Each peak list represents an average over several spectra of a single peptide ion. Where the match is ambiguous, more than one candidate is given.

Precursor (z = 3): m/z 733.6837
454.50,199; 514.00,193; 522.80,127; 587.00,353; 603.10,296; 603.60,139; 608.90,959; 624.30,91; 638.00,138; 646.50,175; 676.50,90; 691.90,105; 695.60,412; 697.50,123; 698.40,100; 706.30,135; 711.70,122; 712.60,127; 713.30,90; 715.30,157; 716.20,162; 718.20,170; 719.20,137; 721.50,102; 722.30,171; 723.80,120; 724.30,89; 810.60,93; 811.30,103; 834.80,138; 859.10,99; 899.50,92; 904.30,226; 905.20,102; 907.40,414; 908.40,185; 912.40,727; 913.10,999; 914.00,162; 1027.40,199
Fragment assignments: y8++ 522.80; y9++ 587.00; y15+++ 608.90; y5+ 624.30; b12++ or y17+++ 695.60; b6-H2O+ 706.30; b6+ 724.30; y7+ 907.40; y7+ iso1 908.40; b8+ or y15++ 912.40; b9+ 1027.40
Match: DFIPNHTSDKHPWFQSSR
Match probability: 90%
Lower-ranked matches: nothing close
Calculated mass: 2198.0293 Da | Taxon: Rattus norvegicus

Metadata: In terms of species, the sample is from Rattus norvegicus. Ion dissociation was performed by CID. The fragment scans are low resolution (about ±0.5 m/z).